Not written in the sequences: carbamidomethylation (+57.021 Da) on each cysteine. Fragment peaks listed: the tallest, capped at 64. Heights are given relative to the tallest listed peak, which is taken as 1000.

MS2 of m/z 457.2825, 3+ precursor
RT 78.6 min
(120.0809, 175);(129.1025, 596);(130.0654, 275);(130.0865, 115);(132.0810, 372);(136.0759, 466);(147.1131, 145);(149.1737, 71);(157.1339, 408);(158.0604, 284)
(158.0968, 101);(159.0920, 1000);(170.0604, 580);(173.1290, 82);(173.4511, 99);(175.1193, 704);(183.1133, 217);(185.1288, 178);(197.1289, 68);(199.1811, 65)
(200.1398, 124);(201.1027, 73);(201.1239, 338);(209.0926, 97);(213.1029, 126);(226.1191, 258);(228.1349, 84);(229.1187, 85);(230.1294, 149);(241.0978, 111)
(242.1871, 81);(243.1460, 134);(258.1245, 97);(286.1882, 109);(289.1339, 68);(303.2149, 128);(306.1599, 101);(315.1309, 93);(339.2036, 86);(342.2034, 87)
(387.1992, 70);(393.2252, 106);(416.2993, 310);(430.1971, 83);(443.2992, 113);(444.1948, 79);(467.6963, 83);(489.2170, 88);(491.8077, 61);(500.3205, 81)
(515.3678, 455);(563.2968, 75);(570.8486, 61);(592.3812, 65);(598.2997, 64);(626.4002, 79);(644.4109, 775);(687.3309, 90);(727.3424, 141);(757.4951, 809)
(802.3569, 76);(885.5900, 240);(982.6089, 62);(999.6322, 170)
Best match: WALNKLEVLKR
Match confidence: 99%
Lower-ranked matches: none
Modified residues: none
Elemental formula: C64H108N18O15
Matched intensity: 55%
Cleavages seen: 10 of 10
Source protein: Isoleucine--tRNA ligase (ileS, Q8RH47)
Location: 691-701
Taxon: Fusobacterium nucleatum
Residues whose order the peaks leave open: none
Peak labels: internal AL-CO 157.1339, imm W 159.0920, y(1) 175.1193, internal AL 185.1288, y(3)-NH3++ 200.1398, internal EV-CO 201.1239, internal LN 228.1349, internal EV 229.1187, a(2) 230.1294, internal KL 242.1871, internal NK 243.1460, b(2) 258.1245, y(2)-NH3 286.1882, y(2) 303.2149, internal LEV 342.2034, y(3) 416.2993, y(7)++ 443.2992, y(8)-NH3++ 491.8077, y(8)++ 500.3205, y(4) 515.3678, y(10)++ 592.3812, y(5)-H2O 626.4002, y(5) 644.4109, y(6) 757.4951, y(7) 885.5900, y(8)-NH3 982.6089, y(8) 999.6322

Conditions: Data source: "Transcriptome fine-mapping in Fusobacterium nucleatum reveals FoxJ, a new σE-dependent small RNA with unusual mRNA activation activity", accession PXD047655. Sampled organism(s): Fusobacterium nucleatum subsp. nucleatum ATCC 23726. Sample details: strain: ATCC 23726; material: cells; genome: NZ_CP028109.1. Cleavage enzyme: trypsin. The peptide ions were fragmented by HCD; the mass spectrometer was Orbitrap Fusion.